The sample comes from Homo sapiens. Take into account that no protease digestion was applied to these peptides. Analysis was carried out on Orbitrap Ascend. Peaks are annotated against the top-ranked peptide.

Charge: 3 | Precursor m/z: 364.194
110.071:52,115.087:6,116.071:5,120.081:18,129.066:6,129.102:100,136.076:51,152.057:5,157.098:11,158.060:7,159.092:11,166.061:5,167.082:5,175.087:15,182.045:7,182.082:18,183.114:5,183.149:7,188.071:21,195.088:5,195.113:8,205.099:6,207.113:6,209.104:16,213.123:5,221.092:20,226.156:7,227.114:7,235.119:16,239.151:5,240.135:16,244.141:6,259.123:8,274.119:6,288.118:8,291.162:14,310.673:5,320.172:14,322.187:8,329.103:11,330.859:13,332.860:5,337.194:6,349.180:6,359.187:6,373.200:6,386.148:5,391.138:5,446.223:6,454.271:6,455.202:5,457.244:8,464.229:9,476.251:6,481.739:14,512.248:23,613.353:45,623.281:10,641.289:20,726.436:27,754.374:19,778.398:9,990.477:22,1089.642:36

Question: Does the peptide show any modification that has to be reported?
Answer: None.

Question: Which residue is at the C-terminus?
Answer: Y, tyrosine.

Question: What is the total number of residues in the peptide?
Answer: 9 residues in total.

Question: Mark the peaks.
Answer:
| m/z | ion |
|---|---|
| 110.071 | Imm-H |
| 136.076 | Imm-Y |
| 182.082 | y1 |
| 183.114 | b2-NH3 |
| 320.172 | b3-NH3 |
| 322.187 | internal AHL |
| 446.223 | y7++ |
| 481.739 | y8++ |
| 512.248 | y4 |
| 623.281 | y5-H2O |
| 641.289 | y5 |
| 754.374 | y6 |

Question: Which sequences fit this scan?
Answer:
1) KAHLESRSY	99%

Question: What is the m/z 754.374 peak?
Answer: Assignment for m/z 754.374: y6, i.e. the last 6 residues (LESRSY), charge 1+.

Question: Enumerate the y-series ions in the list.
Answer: y1, y4, y5, y6, y7 and y8.